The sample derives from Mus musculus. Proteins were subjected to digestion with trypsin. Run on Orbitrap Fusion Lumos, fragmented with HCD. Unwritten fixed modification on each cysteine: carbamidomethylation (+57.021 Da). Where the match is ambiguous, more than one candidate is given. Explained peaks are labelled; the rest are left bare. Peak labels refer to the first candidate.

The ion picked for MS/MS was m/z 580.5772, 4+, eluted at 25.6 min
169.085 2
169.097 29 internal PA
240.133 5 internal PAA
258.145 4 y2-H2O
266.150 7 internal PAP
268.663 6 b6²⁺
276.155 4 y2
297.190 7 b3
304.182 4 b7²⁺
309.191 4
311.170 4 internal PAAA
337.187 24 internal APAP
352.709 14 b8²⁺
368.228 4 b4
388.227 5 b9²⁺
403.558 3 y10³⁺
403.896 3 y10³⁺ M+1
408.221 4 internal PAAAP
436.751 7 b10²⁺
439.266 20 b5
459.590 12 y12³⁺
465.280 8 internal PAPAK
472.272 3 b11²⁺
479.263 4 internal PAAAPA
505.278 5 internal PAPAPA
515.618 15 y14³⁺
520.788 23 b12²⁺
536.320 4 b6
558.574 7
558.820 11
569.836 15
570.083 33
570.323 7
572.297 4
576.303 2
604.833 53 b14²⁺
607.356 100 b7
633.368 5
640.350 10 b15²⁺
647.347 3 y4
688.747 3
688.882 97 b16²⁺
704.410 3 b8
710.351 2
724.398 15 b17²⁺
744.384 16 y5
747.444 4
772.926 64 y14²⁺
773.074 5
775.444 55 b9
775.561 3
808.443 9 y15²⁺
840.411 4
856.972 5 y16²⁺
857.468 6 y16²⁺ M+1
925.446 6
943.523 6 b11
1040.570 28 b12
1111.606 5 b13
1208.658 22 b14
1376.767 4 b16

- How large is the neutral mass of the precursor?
  The value is 2318.280 Da, the product of (m/z − 1.00728) and 4.

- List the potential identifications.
  KPAAAPAPAPAPAPAPAKPK[GG]EEK
Probability correct: 0.95

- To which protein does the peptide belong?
  Myosin light chain 1/3, skeletal muscle isoform (Myl1, P05977), residues 9 to 31.